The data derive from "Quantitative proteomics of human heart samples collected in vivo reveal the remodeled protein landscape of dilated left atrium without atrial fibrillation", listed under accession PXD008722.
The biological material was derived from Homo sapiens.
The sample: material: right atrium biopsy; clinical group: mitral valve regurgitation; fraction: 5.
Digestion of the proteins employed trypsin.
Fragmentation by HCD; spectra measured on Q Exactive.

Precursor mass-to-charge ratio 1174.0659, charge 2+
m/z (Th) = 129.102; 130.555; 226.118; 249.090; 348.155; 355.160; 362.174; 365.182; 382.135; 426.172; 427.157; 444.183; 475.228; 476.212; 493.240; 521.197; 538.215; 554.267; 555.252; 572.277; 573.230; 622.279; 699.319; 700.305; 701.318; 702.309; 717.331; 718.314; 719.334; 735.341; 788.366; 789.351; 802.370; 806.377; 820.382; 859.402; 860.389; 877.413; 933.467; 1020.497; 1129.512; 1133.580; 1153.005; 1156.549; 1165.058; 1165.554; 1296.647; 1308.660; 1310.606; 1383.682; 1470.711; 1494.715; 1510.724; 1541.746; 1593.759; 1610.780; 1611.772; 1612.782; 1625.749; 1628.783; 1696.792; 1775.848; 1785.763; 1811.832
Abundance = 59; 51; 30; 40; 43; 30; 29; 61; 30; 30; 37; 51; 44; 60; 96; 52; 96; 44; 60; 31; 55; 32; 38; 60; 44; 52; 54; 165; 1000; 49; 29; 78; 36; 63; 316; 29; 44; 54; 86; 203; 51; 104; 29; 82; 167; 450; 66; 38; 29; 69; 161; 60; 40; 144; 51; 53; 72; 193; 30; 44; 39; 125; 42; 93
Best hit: QSNNKYAASSYLSLTPEQW(diox)K
How sure: 90%
Modifications: dioxidation on W19
Molecular formula: C103H155N27O36
Calculated mass: 2346.1128 Da
Mass error: +1.9 ppm
Matched intensity: 84%
Bonds covered: 15 of 19
Measured neutral mass: 2346.117 Da
Peak annotations: 365.182: y(2), 493.240: y(3), 622.279: y(4), 719.334: y(5), 820.382: y(6), 933.467: y(7), 1020.497: y(8), 1133.580: y(9), 1296.647: y(10), 1383.682: y(11), 1470.711: y(12), 1541.746: y(13), 1612.782: y(14), 1775.848: y(15), 444.183: b(4), 572.277: b(5), 735.341: b(6), 806.377: b(7), 877.413: b(8), 1628.783: b(15), 129.102: y(1)-H2O, 348.155: y(2)-NH3, 475.228: y(3)-H2O, 476.212: y(3)-NH3, 701.318: y(5)-H2O, 702.309: y(5)-NH3, 802.370: y(6)-H2O, 426.172: b(4)-H2O, 427.157: b(4)-NH3, 554.267: b(5)-H2O, 555.252: b(5)-NH3, 717.331: b(6)-H2O, 718.314: b(6)-NH3, 788.366: b(7)-H2O, 789.351: b(7)-NH3, 859.402: b(8)-H2O, 860.389: b(8)-NH3, 1310.606: b(12)-NH3, 699.319: b(13)-NH3^2, 1510.724: b(14)-NH3, 1610.780: b(15)-H2O, 1611.772: b(15)-NH3, 1165.058: p-H2O^2, 1165.554: p-NH3^2, 355.160: internal PEQ, 573.230: internal PEQW(diox)